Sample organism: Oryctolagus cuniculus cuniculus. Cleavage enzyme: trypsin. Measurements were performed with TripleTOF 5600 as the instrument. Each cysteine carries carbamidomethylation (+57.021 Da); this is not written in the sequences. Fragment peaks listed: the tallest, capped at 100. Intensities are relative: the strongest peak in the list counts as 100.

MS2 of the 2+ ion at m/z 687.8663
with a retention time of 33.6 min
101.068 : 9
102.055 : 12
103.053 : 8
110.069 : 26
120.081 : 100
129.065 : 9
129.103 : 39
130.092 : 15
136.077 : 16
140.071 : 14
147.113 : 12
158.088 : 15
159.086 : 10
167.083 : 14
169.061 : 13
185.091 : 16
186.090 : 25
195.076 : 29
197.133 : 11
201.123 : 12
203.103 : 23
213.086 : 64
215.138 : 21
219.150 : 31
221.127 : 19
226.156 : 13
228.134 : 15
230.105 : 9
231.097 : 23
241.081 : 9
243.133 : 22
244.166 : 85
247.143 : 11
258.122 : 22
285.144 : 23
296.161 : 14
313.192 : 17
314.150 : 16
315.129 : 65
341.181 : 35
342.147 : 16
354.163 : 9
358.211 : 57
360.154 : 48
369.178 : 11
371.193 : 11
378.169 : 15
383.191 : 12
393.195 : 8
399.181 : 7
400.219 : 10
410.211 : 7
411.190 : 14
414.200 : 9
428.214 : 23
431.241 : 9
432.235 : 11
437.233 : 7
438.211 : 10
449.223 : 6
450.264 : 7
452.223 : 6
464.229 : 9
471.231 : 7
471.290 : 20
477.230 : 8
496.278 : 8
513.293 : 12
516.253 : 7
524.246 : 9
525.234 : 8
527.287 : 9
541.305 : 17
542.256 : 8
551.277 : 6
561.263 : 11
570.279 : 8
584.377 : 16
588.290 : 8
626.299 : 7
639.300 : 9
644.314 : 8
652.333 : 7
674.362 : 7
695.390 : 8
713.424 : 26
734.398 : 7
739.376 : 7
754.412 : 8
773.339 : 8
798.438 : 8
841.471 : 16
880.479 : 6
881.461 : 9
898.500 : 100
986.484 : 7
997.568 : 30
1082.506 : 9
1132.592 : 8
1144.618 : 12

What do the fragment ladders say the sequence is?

Precursor (2+) at m/z 687.8663: neutral mass 1373.718 Da.

y series, C-terminal end first, starting from the mass of water plus a proton (19.018):
y1 147.113: +128.095 = K
y2 244.166: +97.053 = P
y3 358.211: +114.045 = N
y4 471.290: +113.079 = L/I
y5 584.377: +113.087 = L/I
y6 713.424: +129.047 = E
y7 841.471: +128.047 = Q
y8 898.500: +57.029 = G
y9 997.568: +99.068 = V
y10 1144.618: +147.050 = F
Delta (MH+ - last y): 230.11 = a gap (could be E + T, or M + V, in either order)

b ions read from the N-terminal end; the starting point is a proton (1.007):
b2 231.097: +230.090 = a gap (could be E + T, or M + V, in either order)
b3 378.169: +147.072 = F
b4 477.230: +99.061 = V

These steps get as far as [230.090]FVGQELLNPK, leaving the gaps open. Read L as L or I.

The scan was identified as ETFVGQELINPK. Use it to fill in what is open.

230.090: ET, 230.090 by calculation
The whole peptide comes to 1373.719 Da, against 1373.718 measured.

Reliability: firm
Fragment ions: 102.055 (a1), 120.081 (imm. F), 129.103 (y1-H2O), 147.113 (y1), 203.103 (a2), 213.086 (b2-H2O), 215.138 (int. EL-CO), 219.150 (int. FV-CO), 226.156 (y2-H2O), 228.134 (int. IN), 231.097 (b2), 243.133 (int. EL), 244.166 (y2), 247.143 (int. FV), 315.129 (int. GQE), 341.181 (y3-NH3), 358.211 (y3), 360.154 (b3-H2O), 371.193 (int. QEL), 378.169 (b3), 414.200 (int. VGQE), 428.214 (int. GQEL), 471.290 (y4), 477.230 (b4), 516.253 (b5-H2O), 584.377 (y5), 644.314 (b6-H2O), 713.424 (y6), 773.339 (b7-H2O), 841.471 (y7), 880.479 (y8-H2O), 881.461 (y8-NH3), 898.500 (y8), 997.568 (y9), 1144.618 (y10)